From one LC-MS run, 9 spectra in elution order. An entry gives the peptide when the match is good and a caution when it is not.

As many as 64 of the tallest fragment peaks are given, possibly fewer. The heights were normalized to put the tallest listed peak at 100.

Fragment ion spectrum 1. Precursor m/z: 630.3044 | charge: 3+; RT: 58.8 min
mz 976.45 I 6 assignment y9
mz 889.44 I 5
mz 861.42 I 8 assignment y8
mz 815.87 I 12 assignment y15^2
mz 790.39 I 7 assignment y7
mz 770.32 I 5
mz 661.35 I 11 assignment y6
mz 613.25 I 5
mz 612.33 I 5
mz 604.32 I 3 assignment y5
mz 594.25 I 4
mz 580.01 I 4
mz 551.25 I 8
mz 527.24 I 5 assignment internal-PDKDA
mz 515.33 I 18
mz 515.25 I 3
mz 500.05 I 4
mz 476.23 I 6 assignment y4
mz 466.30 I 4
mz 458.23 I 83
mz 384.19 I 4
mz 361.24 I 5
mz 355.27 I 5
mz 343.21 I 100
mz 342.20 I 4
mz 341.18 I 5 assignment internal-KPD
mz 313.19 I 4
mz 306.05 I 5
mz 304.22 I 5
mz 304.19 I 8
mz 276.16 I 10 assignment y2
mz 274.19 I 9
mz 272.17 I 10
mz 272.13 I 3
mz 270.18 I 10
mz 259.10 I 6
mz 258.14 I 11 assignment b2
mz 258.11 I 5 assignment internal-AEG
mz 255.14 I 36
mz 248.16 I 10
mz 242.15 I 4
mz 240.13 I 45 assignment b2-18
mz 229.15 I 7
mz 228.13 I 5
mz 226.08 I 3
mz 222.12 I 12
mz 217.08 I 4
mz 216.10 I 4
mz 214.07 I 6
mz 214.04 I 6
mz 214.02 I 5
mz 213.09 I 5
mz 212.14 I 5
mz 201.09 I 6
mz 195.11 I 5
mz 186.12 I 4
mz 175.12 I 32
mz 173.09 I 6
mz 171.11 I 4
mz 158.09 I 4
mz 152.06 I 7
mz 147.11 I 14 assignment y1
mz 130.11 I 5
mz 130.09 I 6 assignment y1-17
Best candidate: EKPDKDAQDAEGKAEEK at M+1 - almost certain, 99%
Elemental formula: C77H126N22O33; Explained intensity: 23%; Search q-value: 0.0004; Source protein: Brain acid soluble protein 1 (BASP1, U3DDQ2)

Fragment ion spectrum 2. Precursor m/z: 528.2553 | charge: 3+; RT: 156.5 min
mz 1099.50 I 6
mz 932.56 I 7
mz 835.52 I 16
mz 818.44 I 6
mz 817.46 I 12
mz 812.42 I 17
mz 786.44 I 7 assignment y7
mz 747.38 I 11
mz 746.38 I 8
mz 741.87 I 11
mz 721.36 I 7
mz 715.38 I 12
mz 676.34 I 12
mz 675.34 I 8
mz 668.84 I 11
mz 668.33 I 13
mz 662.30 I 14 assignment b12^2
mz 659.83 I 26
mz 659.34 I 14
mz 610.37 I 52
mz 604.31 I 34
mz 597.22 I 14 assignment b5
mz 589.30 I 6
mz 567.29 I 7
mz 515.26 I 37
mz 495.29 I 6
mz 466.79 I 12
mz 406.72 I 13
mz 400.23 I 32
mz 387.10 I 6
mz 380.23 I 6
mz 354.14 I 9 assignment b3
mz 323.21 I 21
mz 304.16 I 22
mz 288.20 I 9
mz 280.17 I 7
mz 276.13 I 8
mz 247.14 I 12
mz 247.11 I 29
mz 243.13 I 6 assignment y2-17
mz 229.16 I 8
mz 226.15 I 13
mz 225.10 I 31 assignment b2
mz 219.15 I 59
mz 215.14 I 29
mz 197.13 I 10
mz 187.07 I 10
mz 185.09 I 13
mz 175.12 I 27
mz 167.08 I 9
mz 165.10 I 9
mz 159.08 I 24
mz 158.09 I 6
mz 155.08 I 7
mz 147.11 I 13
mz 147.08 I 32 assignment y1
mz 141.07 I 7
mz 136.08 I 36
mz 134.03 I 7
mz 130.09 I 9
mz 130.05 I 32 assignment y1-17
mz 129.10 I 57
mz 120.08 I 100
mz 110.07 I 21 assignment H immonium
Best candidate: SHENEAEALRGEIQ - more likely than not, 80%; or something else - less likely, 20%

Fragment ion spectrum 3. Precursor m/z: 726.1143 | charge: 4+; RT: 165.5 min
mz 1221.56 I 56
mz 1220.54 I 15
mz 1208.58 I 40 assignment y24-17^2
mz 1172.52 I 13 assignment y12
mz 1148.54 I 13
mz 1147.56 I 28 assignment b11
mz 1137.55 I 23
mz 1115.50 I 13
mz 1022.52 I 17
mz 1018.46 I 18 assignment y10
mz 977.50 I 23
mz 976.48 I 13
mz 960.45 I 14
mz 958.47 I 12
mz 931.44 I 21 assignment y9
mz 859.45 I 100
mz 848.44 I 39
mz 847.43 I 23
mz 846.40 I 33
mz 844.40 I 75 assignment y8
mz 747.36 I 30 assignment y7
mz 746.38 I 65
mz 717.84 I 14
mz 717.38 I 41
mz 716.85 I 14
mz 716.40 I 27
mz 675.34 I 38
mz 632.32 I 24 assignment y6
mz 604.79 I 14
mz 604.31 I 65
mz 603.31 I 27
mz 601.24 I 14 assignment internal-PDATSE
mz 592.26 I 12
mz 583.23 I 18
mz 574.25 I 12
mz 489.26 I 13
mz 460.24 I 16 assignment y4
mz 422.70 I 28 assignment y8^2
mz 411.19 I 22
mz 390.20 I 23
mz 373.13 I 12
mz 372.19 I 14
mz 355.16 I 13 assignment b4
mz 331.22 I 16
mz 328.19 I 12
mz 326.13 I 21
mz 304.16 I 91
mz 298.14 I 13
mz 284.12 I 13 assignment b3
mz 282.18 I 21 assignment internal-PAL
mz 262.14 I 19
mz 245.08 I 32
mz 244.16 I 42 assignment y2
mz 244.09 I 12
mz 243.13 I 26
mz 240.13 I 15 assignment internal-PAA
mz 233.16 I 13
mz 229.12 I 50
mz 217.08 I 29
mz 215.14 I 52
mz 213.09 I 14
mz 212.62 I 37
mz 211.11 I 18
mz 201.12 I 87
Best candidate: ADPALLNNHSNLKPAATGPSSPDATSEPK at M+1 - about even, 50%; or ADPALLNN[Deamidated]HSNLKPAATGPSSPDATSEPK - less likely, 15%; or ADPALLNNHSN[Deamidated]LKPAATGPSSPDATSEPK - less likely, 10%; or ADPALLN[Deamidated]NHSNLKPAATGPSSPDATSEPK - less likely, 10%
The extra dalton could be deamidation or an isotope peak.
Source protein: Cell cycle exit and neuronal differentiation 1 (CEND1, F6RVN1)

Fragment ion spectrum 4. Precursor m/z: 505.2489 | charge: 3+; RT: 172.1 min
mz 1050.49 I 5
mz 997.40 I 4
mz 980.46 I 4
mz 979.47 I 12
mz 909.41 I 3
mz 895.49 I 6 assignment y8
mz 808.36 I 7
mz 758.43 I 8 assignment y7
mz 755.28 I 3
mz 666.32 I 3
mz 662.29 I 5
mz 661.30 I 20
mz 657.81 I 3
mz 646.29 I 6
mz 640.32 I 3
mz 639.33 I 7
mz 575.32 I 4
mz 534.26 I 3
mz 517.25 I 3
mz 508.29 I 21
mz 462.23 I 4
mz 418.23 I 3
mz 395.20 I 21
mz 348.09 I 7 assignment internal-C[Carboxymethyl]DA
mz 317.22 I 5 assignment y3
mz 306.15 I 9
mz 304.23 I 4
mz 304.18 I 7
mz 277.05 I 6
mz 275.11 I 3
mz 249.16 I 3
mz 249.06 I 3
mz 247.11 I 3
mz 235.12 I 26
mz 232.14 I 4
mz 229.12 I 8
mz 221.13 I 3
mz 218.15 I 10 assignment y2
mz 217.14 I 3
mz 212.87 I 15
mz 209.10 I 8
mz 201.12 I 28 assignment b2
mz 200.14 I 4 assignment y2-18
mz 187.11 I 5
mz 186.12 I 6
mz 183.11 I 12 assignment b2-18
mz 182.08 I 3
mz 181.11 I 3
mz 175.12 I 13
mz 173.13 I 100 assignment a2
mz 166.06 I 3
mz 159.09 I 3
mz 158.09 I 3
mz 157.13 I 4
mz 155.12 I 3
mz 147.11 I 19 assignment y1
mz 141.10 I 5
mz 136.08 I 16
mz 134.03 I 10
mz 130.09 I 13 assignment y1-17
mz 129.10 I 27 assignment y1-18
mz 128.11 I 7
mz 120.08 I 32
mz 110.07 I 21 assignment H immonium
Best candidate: SLC[Carboxymethyl]DAAHAQIEVAK - highly likely, 90%
Elemental formula: C63H104N18O23S; Precursor error: +0.4 ppm; Explained intensity: 42%; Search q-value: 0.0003; Source protein: Mitochondrial import receptor subunit TOM70 (TOMM70A, U3AT82); Termini: one end was not made by the enzyme
Probable second peptide in the scan: IDPHAPNEMLYGR, charge 3, m/z 504.91; its peaks: y1 175.12, b2 229.12, y2 232.14, y3 395.20, y4 508.29, b5 534.26, y5 639.33, y8 979.47

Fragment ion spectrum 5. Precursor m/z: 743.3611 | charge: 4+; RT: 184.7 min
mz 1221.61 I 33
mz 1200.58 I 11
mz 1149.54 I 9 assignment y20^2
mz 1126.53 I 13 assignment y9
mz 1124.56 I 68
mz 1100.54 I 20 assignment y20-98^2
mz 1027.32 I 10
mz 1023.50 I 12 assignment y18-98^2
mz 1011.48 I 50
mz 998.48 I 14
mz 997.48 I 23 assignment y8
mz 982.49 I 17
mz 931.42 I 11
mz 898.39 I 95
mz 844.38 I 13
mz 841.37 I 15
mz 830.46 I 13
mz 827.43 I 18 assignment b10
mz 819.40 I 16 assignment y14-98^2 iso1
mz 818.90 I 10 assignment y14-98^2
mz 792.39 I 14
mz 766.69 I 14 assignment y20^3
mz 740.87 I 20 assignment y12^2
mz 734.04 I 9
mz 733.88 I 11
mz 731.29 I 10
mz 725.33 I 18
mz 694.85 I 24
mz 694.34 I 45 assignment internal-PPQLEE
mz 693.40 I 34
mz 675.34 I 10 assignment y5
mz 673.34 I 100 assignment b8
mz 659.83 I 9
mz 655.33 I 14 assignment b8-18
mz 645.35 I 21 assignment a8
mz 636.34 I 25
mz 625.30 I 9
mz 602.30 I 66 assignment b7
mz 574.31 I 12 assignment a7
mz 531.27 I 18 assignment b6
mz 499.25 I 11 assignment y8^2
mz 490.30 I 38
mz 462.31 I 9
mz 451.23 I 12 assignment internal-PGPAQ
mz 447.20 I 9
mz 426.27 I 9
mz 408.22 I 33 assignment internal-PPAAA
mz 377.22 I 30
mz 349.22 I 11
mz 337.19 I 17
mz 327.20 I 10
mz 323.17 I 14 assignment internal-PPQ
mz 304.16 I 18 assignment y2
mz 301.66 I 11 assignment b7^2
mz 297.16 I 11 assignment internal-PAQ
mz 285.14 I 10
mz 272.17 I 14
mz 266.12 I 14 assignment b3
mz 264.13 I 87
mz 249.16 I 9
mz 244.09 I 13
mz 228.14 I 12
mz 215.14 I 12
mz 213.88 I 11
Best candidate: GHAPPAAAPGPAQLSS[Phospho]PTREPPQLEEER - about even, 60%; or GHAPPAAAPGPAQLS[Phospho]SPTREPPQLEEER - less likely, 25%
The peaks do not settle the modification site.
Source protein: Transmembrane protein 163 (TMEM163, U3EK94)

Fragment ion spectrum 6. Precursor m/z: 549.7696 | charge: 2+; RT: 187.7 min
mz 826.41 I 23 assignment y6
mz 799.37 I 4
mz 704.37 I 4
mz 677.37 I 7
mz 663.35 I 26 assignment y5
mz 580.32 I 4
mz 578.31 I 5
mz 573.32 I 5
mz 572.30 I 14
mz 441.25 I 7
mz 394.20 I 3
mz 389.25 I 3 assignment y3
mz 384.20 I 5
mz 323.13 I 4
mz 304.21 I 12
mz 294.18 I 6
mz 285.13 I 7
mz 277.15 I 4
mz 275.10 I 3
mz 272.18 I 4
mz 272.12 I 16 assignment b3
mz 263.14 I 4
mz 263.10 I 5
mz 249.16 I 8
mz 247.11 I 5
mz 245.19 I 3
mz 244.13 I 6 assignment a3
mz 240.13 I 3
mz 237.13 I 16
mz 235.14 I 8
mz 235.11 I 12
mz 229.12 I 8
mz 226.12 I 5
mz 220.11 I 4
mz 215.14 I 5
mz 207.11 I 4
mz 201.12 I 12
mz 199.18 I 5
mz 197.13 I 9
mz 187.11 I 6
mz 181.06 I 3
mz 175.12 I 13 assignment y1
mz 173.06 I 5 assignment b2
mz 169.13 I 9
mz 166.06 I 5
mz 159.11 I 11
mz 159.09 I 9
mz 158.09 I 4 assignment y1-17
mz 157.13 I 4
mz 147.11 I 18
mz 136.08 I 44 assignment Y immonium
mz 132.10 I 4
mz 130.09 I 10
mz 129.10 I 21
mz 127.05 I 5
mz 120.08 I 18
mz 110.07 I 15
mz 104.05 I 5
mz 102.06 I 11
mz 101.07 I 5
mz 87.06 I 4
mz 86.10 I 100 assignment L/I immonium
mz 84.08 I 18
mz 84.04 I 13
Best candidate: GDVYIC[Carboxymethyl]LTR at M+1 - almost certain, 98%
Elemental formula: C47H76N12O16S; Explained intensity: 37%; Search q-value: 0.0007

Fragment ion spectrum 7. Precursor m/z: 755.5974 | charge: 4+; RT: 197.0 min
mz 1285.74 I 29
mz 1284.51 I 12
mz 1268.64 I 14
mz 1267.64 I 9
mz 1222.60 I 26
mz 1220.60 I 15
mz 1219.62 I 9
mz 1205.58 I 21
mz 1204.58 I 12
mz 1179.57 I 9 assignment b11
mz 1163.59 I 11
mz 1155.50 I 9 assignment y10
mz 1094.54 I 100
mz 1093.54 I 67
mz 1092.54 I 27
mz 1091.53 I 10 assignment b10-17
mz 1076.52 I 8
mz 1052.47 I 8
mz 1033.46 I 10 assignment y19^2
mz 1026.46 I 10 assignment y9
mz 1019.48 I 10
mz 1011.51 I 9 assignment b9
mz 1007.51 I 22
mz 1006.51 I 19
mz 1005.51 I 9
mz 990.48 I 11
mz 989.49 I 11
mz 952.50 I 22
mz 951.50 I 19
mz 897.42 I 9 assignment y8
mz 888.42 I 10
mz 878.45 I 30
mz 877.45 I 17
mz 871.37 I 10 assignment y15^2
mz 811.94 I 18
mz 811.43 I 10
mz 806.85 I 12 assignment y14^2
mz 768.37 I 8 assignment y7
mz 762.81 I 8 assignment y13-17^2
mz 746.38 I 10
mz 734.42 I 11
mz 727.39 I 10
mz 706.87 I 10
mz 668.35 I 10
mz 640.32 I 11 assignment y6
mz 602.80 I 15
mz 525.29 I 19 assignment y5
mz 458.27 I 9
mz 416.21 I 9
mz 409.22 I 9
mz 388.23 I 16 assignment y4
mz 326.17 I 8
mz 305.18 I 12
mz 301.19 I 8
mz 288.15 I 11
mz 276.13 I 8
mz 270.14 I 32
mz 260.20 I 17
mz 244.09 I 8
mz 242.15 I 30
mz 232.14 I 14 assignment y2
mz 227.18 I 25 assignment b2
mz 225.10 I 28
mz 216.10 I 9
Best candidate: LLFQEAHN[Deamidated]GPAVEAQEEEEEQDHGVGR - highly likely, 95%
Elemental formula: C127H191N37O49; Precursor error: +0.4 ppm; Explained intensity: 18%

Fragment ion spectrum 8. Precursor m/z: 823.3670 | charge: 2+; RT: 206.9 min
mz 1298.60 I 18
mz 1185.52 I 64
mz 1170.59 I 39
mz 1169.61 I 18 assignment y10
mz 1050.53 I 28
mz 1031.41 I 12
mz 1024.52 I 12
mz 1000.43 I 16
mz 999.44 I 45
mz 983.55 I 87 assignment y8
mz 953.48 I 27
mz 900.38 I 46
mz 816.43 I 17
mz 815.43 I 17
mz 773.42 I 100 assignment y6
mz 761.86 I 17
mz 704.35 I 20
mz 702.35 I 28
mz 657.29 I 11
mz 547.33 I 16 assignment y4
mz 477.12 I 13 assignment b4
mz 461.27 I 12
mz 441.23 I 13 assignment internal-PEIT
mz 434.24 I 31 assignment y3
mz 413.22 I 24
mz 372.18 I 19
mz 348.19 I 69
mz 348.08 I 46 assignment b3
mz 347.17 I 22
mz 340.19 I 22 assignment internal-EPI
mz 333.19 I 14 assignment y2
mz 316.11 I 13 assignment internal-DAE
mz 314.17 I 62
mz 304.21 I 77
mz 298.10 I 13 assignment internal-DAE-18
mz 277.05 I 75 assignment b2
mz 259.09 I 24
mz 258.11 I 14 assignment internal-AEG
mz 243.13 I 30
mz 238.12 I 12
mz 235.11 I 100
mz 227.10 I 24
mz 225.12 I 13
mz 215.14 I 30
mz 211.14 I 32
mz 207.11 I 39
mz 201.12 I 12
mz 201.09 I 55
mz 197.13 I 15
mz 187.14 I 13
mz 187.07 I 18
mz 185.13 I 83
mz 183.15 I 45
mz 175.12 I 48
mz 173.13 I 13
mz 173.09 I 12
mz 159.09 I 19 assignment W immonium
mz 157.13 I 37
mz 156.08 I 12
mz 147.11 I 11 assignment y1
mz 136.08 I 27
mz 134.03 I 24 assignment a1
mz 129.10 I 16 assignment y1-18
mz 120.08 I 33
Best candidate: C[Carboxymethyl]DAEGEPIPEITWK - highly likely, 90%
Elemental formula: C72H108N16O26S; Precursor error: -8.9 ppm; Explained intensity: 28%; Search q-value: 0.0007; Source protein: Neural cell adhesion molecule 2 (NCAM2, A0A5F4WH69); Termini: one end was not made by the enzyme

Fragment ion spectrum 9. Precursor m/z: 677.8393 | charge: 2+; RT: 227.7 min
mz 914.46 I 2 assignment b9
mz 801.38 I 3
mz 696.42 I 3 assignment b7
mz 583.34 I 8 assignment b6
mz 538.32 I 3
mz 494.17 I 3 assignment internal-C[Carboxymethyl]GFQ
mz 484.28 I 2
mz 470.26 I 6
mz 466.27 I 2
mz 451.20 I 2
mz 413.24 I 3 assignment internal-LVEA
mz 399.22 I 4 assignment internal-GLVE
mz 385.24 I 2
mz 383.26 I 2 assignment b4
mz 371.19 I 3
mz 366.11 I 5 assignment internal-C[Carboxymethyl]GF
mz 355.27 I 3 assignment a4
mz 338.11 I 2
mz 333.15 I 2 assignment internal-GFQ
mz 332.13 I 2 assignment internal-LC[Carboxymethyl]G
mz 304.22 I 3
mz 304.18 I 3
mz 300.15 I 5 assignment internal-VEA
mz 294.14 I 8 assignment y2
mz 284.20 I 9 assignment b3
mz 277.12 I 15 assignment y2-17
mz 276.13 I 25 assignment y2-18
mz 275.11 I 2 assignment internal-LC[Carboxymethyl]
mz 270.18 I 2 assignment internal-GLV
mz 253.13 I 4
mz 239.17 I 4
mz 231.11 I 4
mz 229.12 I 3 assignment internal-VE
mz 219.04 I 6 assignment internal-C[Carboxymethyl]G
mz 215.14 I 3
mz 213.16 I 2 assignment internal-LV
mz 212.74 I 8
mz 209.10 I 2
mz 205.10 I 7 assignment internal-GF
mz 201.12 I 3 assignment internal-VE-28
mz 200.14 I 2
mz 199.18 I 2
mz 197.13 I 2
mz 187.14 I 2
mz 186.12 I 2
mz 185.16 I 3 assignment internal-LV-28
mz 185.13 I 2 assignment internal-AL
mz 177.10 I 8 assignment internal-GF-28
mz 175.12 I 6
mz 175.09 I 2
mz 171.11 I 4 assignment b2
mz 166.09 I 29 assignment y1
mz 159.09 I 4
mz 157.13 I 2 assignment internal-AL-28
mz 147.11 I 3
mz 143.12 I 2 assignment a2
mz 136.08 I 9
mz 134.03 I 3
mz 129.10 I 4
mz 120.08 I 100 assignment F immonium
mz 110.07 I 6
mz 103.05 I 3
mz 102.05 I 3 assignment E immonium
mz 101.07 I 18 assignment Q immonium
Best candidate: IGLVEALC[Carboxymethyl]GFQF - almost certain, 99%
Elemental formula: C63H95N13O18S; Precursor error: +0.1 ppm; Explained intensity: 73%; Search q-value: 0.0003; Termini: one end was not made by the enzyme

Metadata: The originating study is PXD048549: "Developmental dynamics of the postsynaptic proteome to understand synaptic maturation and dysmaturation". Species in the dataset: Callithrix jacchus and Mus musculus. Conditions of this sample: health: normal; time: adult; extract: postsynaptic density fraction. Protease used: trypsin. Note that the data were acquired on Q Exactive HF-X with HCD fragmentation.